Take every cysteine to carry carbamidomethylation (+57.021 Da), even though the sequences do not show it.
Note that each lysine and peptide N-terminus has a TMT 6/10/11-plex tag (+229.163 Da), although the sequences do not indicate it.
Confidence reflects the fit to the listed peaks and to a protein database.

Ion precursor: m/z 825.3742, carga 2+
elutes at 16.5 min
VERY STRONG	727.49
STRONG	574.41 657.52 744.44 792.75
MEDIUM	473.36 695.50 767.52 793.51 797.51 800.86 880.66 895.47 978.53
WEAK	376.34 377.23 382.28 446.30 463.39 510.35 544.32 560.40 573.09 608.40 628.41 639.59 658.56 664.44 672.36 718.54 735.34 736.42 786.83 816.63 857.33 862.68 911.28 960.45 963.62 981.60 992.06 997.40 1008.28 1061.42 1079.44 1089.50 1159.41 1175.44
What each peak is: 376.34 y1+ +K, 473.36 y2+ +P, 560.40 y3+ +S, 657.52 y4+ +P, 978.53 y7+ +PGS[Phospho], 672.36 b3+ +M[Oxidation]S[Phospho]Q, 639.59 y4-H2O+, 880.66 y7-H3PO4+, 1089.50 y8-NH3+, 446.30 b2-H3PO4+, 574.41 b3-H3PO4+, 895.47 b6-H3PO4+, 1079.44 b8-H3PO4+, 1159.41 b8-H2O+, 816.63 prec-H2O++, 658.56 y4+ M+1
Candidate peptides:
  M[Oxidation]S[Phospho]QPGS[Phospho]PSPK [99%]
Mods: oxidation on M1, phosphorylation on S2 and phosphorylation on S6; Formula: C58[13C]8H112N14[15N]2O26P2S; Calculated monoisotopic mass: 1648.7339 Da; Error: -0.0 ppm; Bonds covered: 5 of 9; From protein: Chromodomain-helicase-DNA-binding protein 4 (CHD4, Q14839); Residues: 1530-1539; Species: Homo sapiens; Observed mass: 1648.734 Da; Residues the ladder does not order: M1-Q3, P4-S6

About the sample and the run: Sample species: Homo sapiens. Experimental condition: strain: ALL-5 primary acute lymphoblastic leukemia cells; material: cells (G1 phase, elutriated); health: acute lymphoblastic leukemia; medium: Iscove's Modified Dulbecco's Medium with supplements; extract: phosphopeptide enriched (TiO2 and Fe-NTA). The sample was digested using trypsin. Instrument of acquisition: Orbitrap Fusion Lumos. MS2 resolution: low (0.5 m/z tolerance).